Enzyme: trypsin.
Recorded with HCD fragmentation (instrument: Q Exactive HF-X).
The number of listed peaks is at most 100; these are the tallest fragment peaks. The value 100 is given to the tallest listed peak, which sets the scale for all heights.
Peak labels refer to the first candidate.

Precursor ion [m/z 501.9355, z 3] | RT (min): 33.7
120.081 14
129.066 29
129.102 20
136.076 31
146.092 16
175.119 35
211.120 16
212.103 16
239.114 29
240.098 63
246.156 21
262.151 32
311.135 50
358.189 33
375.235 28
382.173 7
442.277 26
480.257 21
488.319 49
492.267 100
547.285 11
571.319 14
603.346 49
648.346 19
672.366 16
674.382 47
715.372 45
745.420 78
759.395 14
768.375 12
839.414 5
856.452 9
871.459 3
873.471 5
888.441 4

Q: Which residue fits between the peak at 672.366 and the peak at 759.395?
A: A difference of 87.029 is observed; it matches serine (S), residue mass 87.032.

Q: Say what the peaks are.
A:
- y1, 175.12
- y4, 442.28
- b5, 480.26
- y5, 571.32
- b7, 648.35
- y6, 672.37
- y7, 759.40
- y8, 856.45

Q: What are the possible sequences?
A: LSHAAPAPSTEGLPR, probability 99%
Probable co-eluting peptide: QQAADLISR, 2+, precursor 501.27. Ions: y2 262.15, y3 375.24, y4 488.32, y5 603.35, y6 674.38, y7 745.42